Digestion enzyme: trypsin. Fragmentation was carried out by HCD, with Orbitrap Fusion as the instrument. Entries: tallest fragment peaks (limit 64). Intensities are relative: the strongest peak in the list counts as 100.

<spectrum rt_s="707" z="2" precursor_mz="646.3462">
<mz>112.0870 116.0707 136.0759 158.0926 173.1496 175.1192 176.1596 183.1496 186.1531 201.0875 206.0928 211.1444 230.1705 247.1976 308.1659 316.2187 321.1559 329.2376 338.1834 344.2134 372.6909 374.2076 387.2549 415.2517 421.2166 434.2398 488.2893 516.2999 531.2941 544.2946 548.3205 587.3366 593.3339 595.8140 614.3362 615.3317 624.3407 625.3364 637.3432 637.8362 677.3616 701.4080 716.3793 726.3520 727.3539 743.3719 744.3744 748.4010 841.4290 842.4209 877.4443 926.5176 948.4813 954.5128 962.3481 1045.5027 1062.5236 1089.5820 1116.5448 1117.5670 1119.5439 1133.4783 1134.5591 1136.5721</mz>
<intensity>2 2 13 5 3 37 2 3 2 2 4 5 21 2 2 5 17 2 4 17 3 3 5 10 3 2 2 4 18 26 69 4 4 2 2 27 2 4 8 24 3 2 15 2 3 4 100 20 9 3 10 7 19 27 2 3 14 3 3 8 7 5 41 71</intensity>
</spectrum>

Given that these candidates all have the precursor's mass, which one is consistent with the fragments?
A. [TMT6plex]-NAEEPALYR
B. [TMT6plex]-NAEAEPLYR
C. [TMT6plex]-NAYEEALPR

The answer is [TMT6plex]-NAEAEPLYR, option B. The b and y ions that match come to 11 for A, 15 for B and 6 for C.

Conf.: 99%
Marked peaks: y1 = 175.12 | y2 = 338.18 | y4 = 548.32 | y5 = 677.36 | y6 = 748.40 | y7 = 877.44 | y8 = 948.48 | b1 = 344.21 | b2 = 415.25 | b3 = 544.29 | b4 = 615.33 | b5 = 744.37 | b6 = 841.43 | b7 = 954.51 | b8 = 1117.57 | y1-NH3 = 158.09 | y2-NH3 = 321.16 | y3-NH3 = 434.24 | y4-NH3 = 531.29 | b5-NH3 = 727.35 | a1 = 316.22 | a2 = 387.25 | a3 = 516.30 | a4 = 587.34 | a5 = 716.38 | a7 = 926.52 | a8 = 1089.58 | prec-H2O 2+ = 637.34 | prec-NH3 2+ = 637.84 | internal PL-CO = 183.15 | internal AE = 201.09 | internal PL = 211.14 | internal PLY = 374.21 | imm(R-NH3) = 112.09 | imm(Y) = 136.08 | cleaved tag = 230.17